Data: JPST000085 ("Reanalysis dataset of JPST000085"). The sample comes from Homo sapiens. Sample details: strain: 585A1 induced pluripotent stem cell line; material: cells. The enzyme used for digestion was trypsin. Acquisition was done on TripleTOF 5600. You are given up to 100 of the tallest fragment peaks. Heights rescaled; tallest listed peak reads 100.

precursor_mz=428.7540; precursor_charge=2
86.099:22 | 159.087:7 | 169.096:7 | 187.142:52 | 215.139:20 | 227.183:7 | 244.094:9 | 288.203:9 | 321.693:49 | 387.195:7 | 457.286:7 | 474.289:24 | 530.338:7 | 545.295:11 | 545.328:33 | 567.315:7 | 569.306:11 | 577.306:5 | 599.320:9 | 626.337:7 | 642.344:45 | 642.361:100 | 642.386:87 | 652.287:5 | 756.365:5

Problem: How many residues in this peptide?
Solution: 7 residues in total.

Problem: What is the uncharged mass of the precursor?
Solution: 855.493 Da, calculated as (m/z − 1.00728) × 2.

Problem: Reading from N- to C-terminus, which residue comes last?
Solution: That is arginine (R).

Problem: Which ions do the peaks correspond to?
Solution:
mz,ion
288.203,y(2)
474.289,y(3)
545.328,y(4)
642.361,y(5)
321.693,y(5)(2+)
215.139,b(2)
569.306,b(5)
187.142,a(2)
169.096,int PA
86.099,L/I immonium

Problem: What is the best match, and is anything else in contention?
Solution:
  TLPAWIR	0.95

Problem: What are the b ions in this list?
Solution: b2 and b5.

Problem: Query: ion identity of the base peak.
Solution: The ion y(5) gives the peak at m/z 642.361; it corresponds to the last 5 residues (PAWIR), charge 1+.

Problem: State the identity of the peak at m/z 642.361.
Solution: m/z 642.361 represents y(5), namely the last 5 residues (PAWIR), charge 1+.